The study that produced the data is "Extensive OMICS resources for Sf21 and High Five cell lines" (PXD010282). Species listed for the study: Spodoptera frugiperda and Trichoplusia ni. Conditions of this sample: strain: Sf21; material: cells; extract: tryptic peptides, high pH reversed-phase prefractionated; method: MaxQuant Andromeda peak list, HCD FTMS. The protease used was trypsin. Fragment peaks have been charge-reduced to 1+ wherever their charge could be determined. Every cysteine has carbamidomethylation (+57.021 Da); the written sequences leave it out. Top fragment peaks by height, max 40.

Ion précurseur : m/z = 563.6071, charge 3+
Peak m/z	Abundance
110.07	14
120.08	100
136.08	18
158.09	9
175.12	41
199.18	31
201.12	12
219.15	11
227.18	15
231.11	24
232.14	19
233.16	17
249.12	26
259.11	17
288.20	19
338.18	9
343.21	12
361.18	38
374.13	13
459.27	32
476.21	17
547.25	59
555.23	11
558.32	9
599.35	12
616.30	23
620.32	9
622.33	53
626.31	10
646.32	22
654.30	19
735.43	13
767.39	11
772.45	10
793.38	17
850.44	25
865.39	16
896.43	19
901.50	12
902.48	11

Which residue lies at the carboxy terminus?
Arginine, symbol R.

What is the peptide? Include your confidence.
VTHCGVLEFVADEGR (prob. 99%)

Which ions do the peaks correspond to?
{"imm. F": 120.08, "y5": 547.25, "y1": 175.12, "y3": 361.18, "y6": 646.32, "b6": 654.30, "y2": 232.14, "b8": 896.43, "y4": 476.21, "y7": 793.38, "imm. H": 110.07, "b2": 201.12, "b5": 555.23, "b7": 767.39, "a6": 626.31, "b3": 338.18, "y1-NH3": 158.09}